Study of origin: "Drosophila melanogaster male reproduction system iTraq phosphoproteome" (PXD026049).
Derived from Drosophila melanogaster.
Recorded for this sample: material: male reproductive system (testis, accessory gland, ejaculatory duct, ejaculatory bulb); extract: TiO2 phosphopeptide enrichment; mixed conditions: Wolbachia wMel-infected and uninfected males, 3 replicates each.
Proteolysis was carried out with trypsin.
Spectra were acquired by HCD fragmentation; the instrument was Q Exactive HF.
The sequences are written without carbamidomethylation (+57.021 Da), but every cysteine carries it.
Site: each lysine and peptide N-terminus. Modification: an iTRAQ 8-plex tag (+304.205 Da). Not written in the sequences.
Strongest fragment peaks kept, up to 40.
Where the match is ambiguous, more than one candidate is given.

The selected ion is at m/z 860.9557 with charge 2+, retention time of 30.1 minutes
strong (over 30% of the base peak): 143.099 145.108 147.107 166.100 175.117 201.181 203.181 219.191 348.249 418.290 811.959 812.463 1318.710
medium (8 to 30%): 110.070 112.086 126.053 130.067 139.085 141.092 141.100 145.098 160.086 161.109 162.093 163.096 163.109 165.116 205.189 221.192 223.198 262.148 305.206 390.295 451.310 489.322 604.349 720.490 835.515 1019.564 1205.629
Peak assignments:
mz,ion
112.086,immonium R-NH3
175.117,y1
305.206,tag ion
390.295,a1
418.290,b1
489.322,b2
604.349,b3
720.490,y3
811.959,precursor-H3PO4++
812.463,precursor-H3PO4++ isotope
835.515,y4
1019.564,y6-H3PO4
1205.629,y8-H3PO4
Rank 1: LADS[Phospho]DDKLR
Posterior probability: 99%
Modifications: phosphorylation on S4 | Chemical formula: C56[13C]14H122N19[15N]2O26P | Error: -2.9 ppm | Backbone bonds with an ion: 6 of 8 | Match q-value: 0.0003 | Neutral mass: 1719.897 Da